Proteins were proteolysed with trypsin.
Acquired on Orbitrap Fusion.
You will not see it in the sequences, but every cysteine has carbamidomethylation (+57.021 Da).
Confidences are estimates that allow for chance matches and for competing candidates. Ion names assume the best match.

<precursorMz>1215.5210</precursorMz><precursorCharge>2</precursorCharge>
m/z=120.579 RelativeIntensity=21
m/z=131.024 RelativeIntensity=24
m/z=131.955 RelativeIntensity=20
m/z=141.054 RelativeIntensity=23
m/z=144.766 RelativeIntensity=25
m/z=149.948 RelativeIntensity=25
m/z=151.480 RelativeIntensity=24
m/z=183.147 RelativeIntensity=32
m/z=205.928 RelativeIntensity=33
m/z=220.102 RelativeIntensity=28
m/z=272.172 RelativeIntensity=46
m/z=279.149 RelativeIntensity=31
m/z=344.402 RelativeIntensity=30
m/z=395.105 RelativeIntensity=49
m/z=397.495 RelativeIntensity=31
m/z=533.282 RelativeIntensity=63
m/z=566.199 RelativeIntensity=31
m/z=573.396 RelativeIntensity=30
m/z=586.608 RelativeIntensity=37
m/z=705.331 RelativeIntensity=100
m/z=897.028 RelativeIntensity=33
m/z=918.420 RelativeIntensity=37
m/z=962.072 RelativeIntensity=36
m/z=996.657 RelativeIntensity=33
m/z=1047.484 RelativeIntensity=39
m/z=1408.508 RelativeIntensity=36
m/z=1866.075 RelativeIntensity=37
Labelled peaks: y2 +PR = 272.172 | y4 +NF = 533.282 | y6 +GD = 705.331 | y9 +LND = 1047.484 | b3 +M(+15.99)SC = 395.105
Top hit: M(+15.99)SCAEFIDNLADLNDGDNFPR
Confidence: 90%
PTMs: oxidation on M1
Formula: C101H152N28O38S2
Calculated mass: 2429.0264 Da
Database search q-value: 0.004
Measured neutral mass: 2429.027 Da